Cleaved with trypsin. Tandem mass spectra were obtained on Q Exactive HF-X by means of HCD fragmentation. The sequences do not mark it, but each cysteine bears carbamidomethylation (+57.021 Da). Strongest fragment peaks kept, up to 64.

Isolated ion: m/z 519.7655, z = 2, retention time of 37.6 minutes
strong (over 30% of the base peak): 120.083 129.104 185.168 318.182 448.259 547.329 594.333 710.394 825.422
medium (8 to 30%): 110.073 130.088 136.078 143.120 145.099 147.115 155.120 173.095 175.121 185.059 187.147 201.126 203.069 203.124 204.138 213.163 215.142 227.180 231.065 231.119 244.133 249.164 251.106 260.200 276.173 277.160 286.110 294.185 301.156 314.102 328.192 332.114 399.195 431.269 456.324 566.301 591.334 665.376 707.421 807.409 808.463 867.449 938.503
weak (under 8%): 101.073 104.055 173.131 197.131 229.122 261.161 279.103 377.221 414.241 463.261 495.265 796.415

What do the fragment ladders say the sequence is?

Precursor m/z 519.7655, charge 2+, neutral mass 1037.516 Da.

In the y series, reading runs from the C-terminus and begins at water plus a proton (19.018):
y1 147.115: +128.097 = K
y2 204.138: +57.023 = G
y3 318.182: +114.044 = N
y4 431.269: +113.087 = L/I
y5 594.333: +163.064 = Y
y6 707.421: +113.088 = L/I
y7 808.463: +101.042 = T
Step from the final y ion to the whole peptide (MH+): 230.06 = possibly D + D

Stepping through the b ions from the N-terminus, beginning from a proton (1.007):
b2 231.065: +230.058 = possibly D + D
b3 332.114: +101.049 = T

The steps fix {230.058}TLYLNGK, where a mass stands for residues that they leave open. L = Leu or Ile.

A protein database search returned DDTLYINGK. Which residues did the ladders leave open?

230.058 Da is DD, whose residues add up to 230.054.
Total: 1037.503 Da calculated, 1037.516 Da from the precursor.

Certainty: almost certain, 99%
Ion assignments: y1 (147.115); y2 (204.138); y3 (318.182); y4 (431.269); y5 (594.333); y6 (707.421); y7 (808.463); b2 (231.065); b3 (332.114); y1-H2O (129.104); y1-NH3 (130.088); y3-NH3 (301.156); y4-NH3 (414.241); b3-H2O (314.102); a2 (203.069); imm(Y) (136.078)